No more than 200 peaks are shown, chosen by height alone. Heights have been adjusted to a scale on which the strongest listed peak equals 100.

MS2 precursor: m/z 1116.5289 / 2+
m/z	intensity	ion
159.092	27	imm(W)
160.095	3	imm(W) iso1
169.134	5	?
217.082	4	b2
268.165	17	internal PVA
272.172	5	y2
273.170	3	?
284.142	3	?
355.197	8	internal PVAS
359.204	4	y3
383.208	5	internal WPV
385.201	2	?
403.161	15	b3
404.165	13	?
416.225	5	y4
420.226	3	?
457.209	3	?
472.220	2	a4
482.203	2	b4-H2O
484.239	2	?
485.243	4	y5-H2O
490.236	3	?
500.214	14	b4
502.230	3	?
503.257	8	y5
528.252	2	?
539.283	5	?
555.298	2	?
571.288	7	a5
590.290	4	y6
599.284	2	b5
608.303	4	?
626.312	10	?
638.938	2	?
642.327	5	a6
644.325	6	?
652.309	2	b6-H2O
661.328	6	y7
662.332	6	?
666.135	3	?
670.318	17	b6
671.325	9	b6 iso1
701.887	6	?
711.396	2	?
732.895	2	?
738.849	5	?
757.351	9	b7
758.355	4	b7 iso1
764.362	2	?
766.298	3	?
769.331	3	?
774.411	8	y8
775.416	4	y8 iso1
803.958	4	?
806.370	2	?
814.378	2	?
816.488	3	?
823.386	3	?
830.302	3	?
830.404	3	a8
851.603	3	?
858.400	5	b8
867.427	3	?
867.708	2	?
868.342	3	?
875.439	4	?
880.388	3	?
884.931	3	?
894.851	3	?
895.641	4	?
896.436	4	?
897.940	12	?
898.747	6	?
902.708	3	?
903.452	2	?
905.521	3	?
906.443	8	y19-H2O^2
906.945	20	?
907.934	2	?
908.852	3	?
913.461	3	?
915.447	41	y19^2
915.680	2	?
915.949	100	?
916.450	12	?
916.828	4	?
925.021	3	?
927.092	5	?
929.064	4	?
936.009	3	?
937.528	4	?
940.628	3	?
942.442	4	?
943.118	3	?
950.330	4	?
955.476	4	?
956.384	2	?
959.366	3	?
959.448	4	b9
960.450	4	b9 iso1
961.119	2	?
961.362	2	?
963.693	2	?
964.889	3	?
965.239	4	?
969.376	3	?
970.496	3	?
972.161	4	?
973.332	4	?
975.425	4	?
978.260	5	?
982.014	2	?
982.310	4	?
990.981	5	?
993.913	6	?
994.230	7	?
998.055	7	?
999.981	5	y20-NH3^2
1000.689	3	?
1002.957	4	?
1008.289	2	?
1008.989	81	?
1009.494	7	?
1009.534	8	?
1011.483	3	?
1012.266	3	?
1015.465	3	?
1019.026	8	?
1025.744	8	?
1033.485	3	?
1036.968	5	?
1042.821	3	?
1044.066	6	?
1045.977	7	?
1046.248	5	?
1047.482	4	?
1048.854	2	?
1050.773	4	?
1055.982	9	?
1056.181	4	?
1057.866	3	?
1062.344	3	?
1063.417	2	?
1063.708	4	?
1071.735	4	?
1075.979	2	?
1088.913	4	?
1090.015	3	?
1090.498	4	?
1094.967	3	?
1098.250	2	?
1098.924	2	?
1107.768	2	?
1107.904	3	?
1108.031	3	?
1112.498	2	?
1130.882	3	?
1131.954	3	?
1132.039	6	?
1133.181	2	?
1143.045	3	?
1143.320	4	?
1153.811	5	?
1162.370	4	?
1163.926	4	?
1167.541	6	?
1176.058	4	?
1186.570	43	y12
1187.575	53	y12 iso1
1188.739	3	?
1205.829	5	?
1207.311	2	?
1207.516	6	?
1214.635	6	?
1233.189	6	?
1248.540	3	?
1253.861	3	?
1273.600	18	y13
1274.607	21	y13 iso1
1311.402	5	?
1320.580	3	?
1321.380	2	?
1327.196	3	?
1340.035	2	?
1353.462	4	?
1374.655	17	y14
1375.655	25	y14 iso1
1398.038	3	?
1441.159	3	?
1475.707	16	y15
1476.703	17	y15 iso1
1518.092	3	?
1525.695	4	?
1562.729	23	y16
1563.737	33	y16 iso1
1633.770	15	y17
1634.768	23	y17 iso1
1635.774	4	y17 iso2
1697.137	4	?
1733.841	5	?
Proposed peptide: SEWPVASTTSPAEDLASSGSPR
Certainty: high, 99%
Modified residues: none
Molecular formula: C94H146N26O37
Calculated mass: 2231.0342 Da
Bonds covered: 16 of 21
Protein match: AP2 domain transcription factor AP2XII-1 (AP2XII1, S8EQW3)
Position in protein: 1375-1396
Neutral mass: 2231.043 Da

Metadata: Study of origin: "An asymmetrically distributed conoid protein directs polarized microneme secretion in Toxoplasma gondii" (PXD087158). The biological source of the sample is Toxoplasma gondii ME49. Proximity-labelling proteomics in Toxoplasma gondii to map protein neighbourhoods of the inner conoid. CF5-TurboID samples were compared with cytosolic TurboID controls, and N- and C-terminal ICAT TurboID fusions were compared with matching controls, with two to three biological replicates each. Conditions of this sample: extract: streptavidin enrichment of biotinylated proteins, in-gel tryptic digest. Protein cleavage by trypsin.